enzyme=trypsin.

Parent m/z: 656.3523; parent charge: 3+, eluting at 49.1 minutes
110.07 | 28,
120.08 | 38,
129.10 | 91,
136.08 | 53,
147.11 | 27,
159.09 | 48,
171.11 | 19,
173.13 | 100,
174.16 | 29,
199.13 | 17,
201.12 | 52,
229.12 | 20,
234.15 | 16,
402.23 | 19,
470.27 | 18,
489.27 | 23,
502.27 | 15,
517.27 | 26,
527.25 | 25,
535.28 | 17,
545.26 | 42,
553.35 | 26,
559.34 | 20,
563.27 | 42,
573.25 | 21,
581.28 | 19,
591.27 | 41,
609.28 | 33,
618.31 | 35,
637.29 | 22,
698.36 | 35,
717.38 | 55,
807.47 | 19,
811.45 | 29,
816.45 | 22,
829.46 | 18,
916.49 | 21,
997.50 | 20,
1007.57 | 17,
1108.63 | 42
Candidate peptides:
#1 KGGNIPMIPGWVVESPTGK	highly likely
Theoretical neutral mass: 1966.0346 Da
Precursor mass error: +0.2 ppm
Precursor neutral mass: 1966.035 Da
Assignments: immonium W = 159.09; y_4 = 402.23; b_5 = 470.27; y_5 = 489.27; y_6 = 618.31; b_7 = 698.36; y_7 = 717.38; b_8 = 811.45; y_8 = 816.45